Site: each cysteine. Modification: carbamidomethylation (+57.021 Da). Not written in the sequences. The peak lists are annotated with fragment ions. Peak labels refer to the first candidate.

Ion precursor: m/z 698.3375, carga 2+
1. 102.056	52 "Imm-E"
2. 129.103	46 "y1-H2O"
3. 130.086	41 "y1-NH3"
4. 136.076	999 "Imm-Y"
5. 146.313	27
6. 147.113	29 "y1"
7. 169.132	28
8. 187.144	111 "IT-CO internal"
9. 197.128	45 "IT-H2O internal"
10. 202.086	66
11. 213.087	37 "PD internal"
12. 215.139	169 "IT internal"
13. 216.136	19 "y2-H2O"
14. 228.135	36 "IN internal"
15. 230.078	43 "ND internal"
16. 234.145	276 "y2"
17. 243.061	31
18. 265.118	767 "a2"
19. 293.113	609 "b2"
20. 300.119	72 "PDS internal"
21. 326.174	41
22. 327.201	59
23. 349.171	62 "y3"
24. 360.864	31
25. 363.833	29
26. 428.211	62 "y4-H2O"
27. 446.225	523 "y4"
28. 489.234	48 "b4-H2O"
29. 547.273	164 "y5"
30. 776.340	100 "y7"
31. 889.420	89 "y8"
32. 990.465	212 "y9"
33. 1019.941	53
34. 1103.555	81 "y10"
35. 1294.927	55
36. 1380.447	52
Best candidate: YEITINDTPDSK - confident
PTMs: none
Calculated monoisotopic mass: 1394.6565 Da
Matched intensity: 91%
Stretches of unproven order: Y1-E2, N6-D7

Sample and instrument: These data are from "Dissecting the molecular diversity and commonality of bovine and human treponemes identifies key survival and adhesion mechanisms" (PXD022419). Sample conditions: organism: Treponema pedis; material: cell pellet. Digestion: trypsin. The peptides were measured on Q Exactive.